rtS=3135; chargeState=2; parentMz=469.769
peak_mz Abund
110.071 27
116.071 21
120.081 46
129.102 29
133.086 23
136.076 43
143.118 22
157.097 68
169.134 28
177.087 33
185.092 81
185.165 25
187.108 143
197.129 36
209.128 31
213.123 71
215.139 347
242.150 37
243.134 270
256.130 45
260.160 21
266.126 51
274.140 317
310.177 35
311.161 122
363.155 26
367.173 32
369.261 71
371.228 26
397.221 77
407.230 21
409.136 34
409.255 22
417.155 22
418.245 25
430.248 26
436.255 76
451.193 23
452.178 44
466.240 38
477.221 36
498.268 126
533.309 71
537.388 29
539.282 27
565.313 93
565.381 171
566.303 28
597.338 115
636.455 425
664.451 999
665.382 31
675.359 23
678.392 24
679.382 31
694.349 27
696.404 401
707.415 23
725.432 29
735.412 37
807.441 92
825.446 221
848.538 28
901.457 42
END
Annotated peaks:
ion	m/z
y6	696.404
a2	215.139
b2	243.134
y7	825.446
y4	498.268
y5	597.338
b7	807.441
y3	397.221
internal VTHQ	466.240
y2-H2O	242.150
internal THQ	367.173
b6	679.382
immonium H	110.071
y6-H2O	678.392
y2	260.160
Possible peptides:
1. IEVVTHQI [firm, 99%]
Mods: none
Elemental formula: C42H71N11O13
Backbone bonds with an ion: 7 of 7
Source protein: Histone-lysine N-methyltransferase 2C (KMT2C, Q8NEZ4)

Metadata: The sample was prepared from Homo sapiens. Recorded for this sample: material: primary tumor tissue (large intestine); clinical group: mucinous adenocarcinoma; extract: HLA class I peptides (W6/32 immunoprecipitation). No protease step here; the peptides were measured undigested. Mass spectrometer: Orbitrap Ascend.